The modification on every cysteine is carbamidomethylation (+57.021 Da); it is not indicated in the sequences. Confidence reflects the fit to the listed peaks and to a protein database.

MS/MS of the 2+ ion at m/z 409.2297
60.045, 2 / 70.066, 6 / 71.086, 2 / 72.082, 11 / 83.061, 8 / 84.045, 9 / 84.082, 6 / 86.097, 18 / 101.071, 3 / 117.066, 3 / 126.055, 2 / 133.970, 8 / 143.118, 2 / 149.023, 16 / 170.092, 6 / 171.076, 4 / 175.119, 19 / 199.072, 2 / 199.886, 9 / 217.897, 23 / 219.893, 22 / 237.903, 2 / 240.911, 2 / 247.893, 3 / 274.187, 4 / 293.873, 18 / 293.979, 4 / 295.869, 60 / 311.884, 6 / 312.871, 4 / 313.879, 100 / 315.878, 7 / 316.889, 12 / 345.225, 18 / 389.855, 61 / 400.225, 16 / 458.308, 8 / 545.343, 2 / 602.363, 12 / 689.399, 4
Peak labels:
m/z 175.119: y1+
m/z 345.225: y3+
m/z 86.097: immonium L/I
m/z 400.225: precursor-H2O++
m/z 602.363: y6+
m/z 72.082: immonium V
m/z 84.045: immonium Q-NH3
m/z 458.308: y4+
m/z 274.187: y2+
m/z 689.399: y7+
m/z 101.071: a1+
m/z 199.072: b2-NH3+
m/z 545.343: y5+
m/z 60.045: immonium S
Best candidate: QSGSLAVR
Certainty: 99%
Other possibilities: none in contention
Mods: none; Calculated monoisotopic mass: 816.4454 Da; Precursor mass error: -0.6 ppm; Share of listed intensity explained: 24%; Cleavages seen: 7 of 7; Measured neutral mass: 816.445 Da; Order not shown by the fragments: none

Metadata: The sample was taken from Arabidopsis thaliana. Sample conditions: strain: Col-0; material: roots; treatment: naphthyl acetic acid; dose: 5 µM; time: 3 days after treatment (17 days growth); medium: 0.3x Murashige and Skoog, 1% sucrose, liquid; extract: anti-GFP co-immunoprecipitation of crosslinked microsomes. Digestion protease: trypsin. Measurements were performed with Q Exactive as the instrument.